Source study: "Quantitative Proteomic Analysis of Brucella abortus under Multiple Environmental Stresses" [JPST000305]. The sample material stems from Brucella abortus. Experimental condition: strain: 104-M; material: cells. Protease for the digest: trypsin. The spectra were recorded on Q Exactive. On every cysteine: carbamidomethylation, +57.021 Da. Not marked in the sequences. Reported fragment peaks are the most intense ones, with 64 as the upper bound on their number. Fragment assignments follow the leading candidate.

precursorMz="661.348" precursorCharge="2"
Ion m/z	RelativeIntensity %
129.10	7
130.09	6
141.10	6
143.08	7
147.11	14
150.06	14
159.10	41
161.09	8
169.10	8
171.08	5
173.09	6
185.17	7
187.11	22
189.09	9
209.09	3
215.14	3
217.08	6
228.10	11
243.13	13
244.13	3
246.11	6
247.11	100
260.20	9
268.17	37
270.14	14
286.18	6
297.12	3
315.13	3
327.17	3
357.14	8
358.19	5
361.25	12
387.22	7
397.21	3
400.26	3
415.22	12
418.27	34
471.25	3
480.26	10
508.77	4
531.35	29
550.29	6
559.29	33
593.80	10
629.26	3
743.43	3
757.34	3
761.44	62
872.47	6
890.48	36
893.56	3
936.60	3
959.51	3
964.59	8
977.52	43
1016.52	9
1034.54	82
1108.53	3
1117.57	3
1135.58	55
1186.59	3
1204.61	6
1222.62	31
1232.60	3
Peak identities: y1 +K = 147.11, y2 +L = 260.20, y3 +T = 361.25, y4 +G = 418.27, y5 +L = 531.35, y7 +TE = 761.44, y8 +E = 890.48, y9 +S = 977.52, y10 +G = 1034.54, y11 +T = 1135.58, y12 +S = 1222.62, b2 +VS = 187.11, y1-H2O = 129.10, y1-NH3 = 130.09, y4-H2O = 400.26, y7-H2O = 743.43, y8-H2O = 872.47, y9-H2O = 959.51, y9-H2O 2+ = 480.26, y10-H2O = 1016.52, y10-H2O 2+ = 508.77, y11-H2O = 1117.57, y11-H2O 2+ = 559.29, y12-H2O = 1204.61, b2-H2O = 169.10, b3-H2O = 270.14, b4-H2O = 327.17, int ST-CO = 161.09, int ST-H2O = 171.08, int ST = 189.09, int TL = 215.14, int SE = 217.08, int STG-H2O = 228.10, int EL = 243.13, int STG = 246.11
Possible peptides:
1. VSTGSETELGTLK (secure)
Calculated monoisotopic mass: 1320.6773 Da | Cleavages seen: 11 of 12 | Protein: Porin Omp2b (omp2b, Q44619) | Residues the ladder does not order: T7-E8